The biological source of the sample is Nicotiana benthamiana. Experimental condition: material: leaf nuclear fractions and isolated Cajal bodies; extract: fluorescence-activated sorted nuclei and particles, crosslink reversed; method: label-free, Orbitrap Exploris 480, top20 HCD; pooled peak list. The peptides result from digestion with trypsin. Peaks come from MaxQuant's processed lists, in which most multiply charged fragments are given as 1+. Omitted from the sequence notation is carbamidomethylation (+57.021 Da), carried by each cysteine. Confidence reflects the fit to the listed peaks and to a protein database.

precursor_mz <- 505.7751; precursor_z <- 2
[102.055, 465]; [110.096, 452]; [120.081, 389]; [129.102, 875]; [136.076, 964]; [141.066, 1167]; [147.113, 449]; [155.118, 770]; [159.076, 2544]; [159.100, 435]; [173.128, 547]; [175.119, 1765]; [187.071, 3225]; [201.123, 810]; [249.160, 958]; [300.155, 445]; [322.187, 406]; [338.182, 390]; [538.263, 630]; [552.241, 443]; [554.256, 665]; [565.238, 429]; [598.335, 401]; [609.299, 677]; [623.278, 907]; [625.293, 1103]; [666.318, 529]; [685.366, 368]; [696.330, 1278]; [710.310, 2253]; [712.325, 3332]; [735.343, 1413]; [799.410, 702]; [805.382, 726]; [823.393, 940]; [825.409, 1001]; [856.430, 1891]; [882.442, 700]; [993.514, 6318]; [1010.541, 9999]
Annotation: 120.081 = immonium F; 136.076 = immonium Y; 155.118 = b1; 175.119 = y1; 598.335 = y4; 685.366 = y5; 799.410 = y6; 856.430 = y7; 1010.541 = precursor
Leading candidate: (+26.02)-KGNSYFIR
Posterior probability: 20%
Could also be: (+26.02)-KGNSYFLR 20%
The I/L forms fit the peaks equally well.
Measured neutral mass: 1009.536 Da